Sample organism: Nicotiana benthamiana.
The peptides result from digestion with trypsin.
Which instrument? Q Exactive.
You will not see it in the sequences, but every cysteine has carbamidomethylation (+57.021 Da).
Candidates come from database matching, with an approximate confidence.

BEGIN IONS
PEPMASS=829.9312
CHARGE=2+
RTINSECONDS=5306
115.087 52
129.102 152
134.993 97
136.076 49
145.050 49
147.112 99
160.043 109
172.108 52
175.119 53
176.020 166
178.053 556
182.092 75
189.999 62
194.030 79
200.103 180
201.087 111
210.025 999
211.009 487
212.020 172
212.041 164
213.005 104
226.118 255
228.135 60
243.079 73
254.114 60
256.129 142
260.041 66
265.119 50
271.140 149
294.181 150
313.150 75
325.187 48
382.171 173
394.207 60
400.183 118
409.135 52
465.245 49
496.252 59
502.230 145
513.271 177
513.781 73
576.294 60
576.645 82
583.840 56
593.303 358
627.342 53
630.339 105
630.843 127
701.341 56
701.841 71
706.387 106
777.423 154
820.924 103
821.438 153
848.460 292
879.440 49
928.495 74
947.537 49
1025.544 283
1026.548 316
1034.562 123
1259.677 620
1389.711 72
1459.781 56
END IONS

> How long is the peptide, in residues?
Number of residues: 16.

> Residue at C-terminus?
Residue: arginine (R).

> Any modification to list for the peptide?
No.

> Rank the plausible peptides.
1. QAAEPQAVASLPTYGR (0.98)

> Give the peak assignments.
175.119 → y1
496.252 → y4
593.303 → y5
706.387 → y6
1034.562 → y10
1259.677 → y12
630.339 → y12(2+)
200.103 → b2
271.140 → b3
400.183 → b4
182.092 → b2-18
254.114 → b3-17
382.171 → b4-18
172.108 → a2
820.924 → p-18(2+)
136.076 → imm(Y)
630.843 → y12(2+) iso1

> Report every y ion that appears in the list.
y1, y4, y5, y6, y10 and y12.

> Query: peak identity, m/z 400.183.
You are looking at b4 at m/z 400.183, which corresponds to the first 4 residues (QAAE), charge 1+.

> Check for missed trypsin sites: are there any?
There are none.

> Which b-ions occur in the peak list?
b2, b3 and b4.